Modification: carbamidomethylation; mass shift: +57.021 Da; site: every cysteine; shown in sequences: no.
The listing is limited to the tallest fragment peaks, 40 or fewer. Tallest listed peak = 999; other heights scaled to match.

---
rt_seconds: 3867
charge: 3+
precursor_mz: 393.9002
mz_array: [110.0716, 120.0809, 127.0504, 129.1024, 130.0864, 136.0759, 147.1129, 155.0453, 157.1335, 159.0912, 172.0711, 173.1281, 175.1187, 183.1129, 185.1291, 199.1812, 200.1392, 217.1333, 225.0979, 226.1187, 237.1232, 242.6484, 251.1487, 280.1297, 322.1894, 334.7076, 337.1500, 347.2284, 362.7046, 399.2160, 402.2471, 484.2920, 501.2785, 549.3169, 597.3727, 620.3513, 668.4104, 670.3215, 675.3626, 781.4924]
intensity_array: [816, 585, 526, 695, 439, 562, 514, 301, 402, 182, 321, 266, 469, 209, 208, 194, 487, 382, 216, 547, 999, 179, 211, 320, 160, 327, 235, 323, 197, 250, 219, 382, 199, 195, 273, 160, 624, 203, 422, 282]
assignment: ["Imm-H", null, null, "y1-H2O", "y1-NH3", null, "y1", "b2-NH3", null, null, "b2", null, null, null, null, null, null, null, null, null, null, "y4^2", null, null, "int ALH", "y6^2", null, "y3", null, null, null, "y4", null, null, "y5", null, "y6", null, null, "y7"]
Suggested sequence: GNNLLALHSLK 0.99
PTMs: none
Monoisotopic mass: 1178.6772 Da
Precursor error: +1.4 ppm
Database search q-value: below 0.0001
Observed mass: 1178.679 Da
Order not shown by the fragments: G1-N2, N3-L4, S9-L10

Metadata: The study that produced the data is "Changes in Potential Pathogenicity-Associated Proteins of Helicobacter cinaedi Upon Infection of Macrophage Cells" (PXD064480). Sampled organism(s): Helicobacter cinaedi CCUG 18818 = ATCC BAA-847. Recorded for this sample: strain: ATCC BAA-847. Protein cleavage by trypsin. The data come from Q Exactive HF.